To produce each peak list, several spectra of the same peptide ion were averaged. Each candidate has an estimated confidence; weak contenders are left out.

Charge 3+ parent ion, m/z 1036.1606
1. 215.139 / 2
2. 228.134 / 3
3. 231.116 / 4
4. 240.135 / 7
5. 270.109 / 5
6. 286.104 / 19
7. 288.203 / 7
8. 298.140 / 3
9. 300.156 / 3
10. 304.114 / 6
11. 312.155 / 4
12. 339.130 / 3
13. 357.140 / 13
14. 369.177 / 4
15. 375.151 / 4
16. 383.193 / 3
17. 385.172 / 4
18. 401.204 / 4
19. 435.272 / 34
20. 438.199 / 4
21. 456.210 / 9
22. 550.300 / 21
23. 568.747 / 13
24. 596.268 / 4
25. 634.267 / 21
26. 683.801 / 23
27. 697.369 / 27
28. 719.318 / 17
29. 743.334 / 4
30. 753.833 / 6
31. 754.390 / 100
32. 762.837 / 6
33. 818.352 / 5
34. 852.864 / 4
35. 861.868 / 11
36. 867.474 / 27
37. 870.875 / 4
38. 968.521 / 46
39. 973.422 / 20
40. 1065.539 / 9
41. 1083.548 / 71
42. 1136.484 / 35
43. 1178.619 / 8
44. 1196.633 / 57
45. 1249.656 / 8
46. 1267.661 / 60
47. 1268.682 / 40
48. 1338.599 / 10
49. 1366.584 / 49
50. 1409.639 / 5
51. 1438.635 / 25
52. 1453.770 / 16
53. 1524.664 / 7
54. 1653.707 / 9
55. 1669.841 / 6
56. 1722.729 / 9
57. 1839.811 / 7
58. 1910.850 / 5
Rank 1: DIDENRTEYMVASESVALDTLGFDFLR
Probability correct: 99%
PTMs: none
Elemental formula: C135H208N34O48S
Theoretical neutral mass: 3105.4601 Da
Cleavages seen: 19 of 26
Protein: Amidophosphoribosyltransferase (purF, P0AG16)
Position in protein: 197-223
Organism: Escherichia coli
Order not shown by the fragments: D1-R6, T7-E8, L26-R27
Identified fragments: TL internal at 215.139; MV internal at 231.116; SES-H2O internal at 286.104; y2 at 288.203; ALD internal at 300.156; SES internal at 304.114; ASES internal at 375.151; ALDT internal at 401.204; y3 at 435.272; y4 at 550.300; b9²⁺ at 568.747; b10²⁺ at 634.267; b11²⁺ at 683.801; y5 at 697.369; b12²⁺ at 719.318; b6 at 743.334; b13-H2O²⁺ at 753.833; y6 at 754.390; b13²⁺ at 762.837; b14-H2O²⁺ at 818.352; b15-H2O²⁺ at 861.868; y7 at 867.474; b15²⁺ at 870.875; y8 at 968.521; b8 at 973.422; y9-H2O at 1065.539; y9 at 1083.548; b9 at 1136.484; y10-H2O at 1178.619; y10 at 1196.633; y11-H2O at 1249.656; y11 at 1267.661; y11 isotope at 1268.682; a11 at 1338.599; b11 at 1366.584; y13 at 1453.770; b13 at 1524.664; b14 at 1653.707; y15 at 1669.841; b15-H2O at 1722.729; b16 at 1839.811; b17 at 1910.850

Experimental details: Sample source (organism): Escherichia coli. Fragmentation method: HCD.